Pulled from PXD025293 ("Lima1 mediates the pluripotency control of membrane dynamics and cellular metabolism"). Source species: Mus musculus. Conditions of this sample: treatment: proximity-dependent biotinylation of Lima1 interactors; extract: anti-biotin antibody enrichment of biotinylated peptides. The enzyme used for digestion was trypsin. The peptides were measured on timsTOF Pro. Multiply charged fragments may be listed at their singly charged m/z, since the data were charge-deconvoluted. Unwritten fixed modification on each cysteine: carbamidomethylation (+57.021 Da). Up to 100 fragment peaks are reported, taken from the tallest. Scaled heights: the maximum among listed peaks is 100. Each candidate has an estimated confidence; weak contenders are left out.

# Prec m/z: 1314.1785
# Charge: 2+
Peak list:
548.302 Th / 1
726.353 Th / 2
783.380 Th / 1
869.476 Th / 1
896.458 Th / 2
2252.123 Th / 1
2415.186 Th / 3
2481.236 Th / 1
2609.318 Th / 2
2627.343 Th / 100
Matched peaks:
| m/z | ion |
|---|---|
| 548.30 | y5 |
| 869.48 | y8 |
| 2415.19 | y22 |
| 726.35 | b6 |
| 783.38 | b7 |
| 896.46 | b8 |
| 2252.12 | b21 |
| 2481.24 | b23 |
| 2627.34 | precursor |
Plausible peptides: {"VIHDNFGIVEGLM(diox)TTVHAITATQK": 0.35, "something else": 0.65}